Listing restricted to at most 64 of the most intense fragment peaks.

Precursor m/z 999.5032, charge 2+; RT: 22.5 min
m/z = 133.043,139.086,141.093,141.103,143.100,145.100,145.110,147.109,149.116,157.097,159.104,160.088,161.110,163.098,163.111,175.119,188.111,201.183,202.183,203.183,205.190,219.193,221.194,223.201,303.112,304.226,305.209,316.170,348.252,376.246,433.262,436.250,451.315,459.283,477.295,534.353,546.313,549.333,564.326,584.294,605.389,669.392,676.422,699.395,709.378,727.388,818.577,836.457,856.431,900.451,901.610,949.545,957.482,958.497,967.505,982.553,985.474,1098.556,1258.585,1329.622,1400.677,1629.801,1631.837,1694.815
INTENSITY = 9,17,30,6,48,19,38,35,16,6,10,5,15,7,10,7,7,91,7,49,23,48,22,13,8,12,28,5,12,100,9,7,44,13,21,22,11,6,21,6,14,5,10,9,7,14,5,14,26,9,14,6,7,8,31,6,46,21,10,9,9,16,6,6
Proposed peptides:
1. (itraq8)-ATSYEEIC(cam)AAM(ox)K(itraq8): 99%
Modifications: an iTRAQ 8-plex tag on the N-terminus, carbamidomethylation on C8, oxidation on M11 and an iTRAQ 8-plex tag on K12
Monoisotopic mass: 1997.0059 Da
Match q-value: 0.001
Protein match: Glyceraldehyde-3-phosphate dehydrogenase (MAE_34890, B0JMM6)
Ion assignments: 376.246 (b(1)), 985.474 (b(6)), 451.315 (y(1)), 967.505 (prec-CH4SO++), 305.209 (tag ion), 856.431 (b(5)), 534.353 (y(2)-CH4SO), 564.326 (b(3)), 477.295 (b(2)), 1098.556 (b(7)), 836.457 (y(5)-CH4SO), 605.389 (y(3)-CH4SO), 727.388 (b(4)), 459.283 (b(2)-H2O), 348.252 (a(1)), 546.313 (b(3)-H2O), 676.422 (y(4)-CH4SO), 1258.585 (b(8)), 133.043 (imm(C(cam))), 699.395 (a(4)), 1329.622 (b(9)), 900.451 (y(5)), 303.112 (internal-C(cam)AA), 957.482 (a(6)), 709.378 (b(4)-H2O), 949.545 (y(6)-CH4SO), 669.392 (y(3))

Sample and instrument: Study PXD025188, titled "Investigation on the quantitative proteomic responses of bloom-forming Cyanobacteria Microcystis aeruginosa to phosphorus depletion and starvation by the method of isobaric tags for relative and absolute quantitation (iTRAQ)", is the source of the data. The sample originates from Microcystis aeruginosa. Recorded for this sample: strain: FACHB-905; material: cells; medium: BG-11 with varied phosphorus; time: 7 days; mixed conditions: phosphorus 5.4 mg/L (2 replicates), 0.054 mg/L (3 replicates), 0 mg/L (3 replicates); fraction: SCX fraction 6. Digestion of the proteins employed trypsin. Mass spectrometer Q Exactive HF, fragmentation HCD.